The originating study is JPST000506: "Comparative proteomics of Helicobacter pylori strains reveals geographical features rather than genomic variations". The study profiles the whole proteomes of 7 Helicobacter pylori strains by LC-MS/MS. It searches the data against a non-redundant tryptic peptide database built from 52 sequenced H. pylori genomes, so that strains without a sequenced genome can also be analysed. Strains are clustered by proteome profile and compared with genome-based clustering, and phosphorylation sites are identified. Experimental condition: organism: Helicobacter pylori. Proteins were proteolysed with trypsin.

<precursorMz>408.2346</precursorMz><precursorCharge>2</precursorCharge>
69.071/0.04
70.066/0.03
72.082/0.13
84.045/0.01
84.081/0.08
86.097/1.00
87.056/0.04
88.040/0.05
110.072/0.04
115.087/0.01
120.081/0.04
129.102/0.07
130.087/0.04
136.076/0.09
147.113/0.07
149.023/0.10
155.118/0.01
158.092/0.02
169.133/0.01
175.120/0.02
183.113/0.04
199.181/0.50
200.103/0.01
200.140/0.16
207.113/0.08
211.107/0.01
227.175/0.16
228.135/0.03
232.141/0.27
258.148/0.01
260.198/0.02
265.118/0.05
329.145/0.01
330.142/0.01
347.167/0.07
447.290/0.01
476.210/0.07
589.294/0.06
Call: ILIEDGR (0.99)
Formula: C35H62N10O12; Intensity explained: 64%; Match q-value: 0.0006; From protein: Ribonuclease Y (rny, O25455); Organism: Helicobacter pylori; Measured neutral mass: 814.455 Da
Annotated peaks: 84.045 [immonium E-18], 86.097 [immonium L/I], 88.040 [immonium D], 158.092 [y1-17], 175.120 [y1], 199.181 [a2], 227.175 [b2], 232.141 [y2], 330.142 [y3-17], 347.167 [y3], 476.210 [y4], 589.294 [y5]